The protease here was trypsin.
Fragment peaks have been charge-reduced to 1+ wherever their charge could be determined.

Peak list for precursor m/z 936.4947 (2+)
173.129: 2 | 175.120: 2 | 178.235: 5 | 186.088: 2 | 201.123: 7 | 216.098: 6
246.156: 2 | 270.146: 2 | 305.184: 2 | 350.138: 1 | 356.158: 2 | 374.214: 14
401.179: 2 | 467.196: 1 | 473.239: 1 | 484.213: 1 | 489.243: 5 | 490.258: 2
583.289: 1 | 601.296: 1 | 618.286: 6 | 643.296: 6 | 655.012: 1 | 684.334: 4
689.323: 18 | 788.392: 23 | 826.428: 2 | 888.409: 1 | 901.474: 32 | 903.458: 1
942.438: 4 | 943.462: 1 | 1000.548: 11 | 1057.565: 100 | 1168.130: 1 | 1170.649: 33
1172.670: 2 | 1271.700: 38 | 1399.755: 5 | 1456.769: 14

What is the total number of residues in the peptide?
The peptide has 18 residues.

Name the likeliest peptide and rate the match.
VTSQGQTIGVIVAEDQAR
Confidence: near certain

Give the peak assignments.
1057.565 y_10
1271.700 y_12
1170.649 y_11
901.474 y_8
788.392 y_7
689.323 y_6
374.214 y_3
1456.769 y_14
1000.548 y_9
201.123 b_2
216.098 int SQ
618.286 y_5
489.243 y_4
1399.755 y_13
684.334 b_7-H2O
173.129 a_2
401.179 int SQGQ
175.120 y_1
270.146 b_3-H2O
186.088 int QG
246.156 y_2
583.289 b_6-H2O
601.296 b_6
473.239 b_5

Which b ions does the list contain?
b2, b5 and b6.

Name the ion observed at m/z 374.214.
What appears at m/z 374.214 is y_3, namely the last 3 residues (QAR), charge 1+.

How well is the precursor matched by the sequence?
m/z calculated: 936.4947. Resulting error: 0.0 ppm.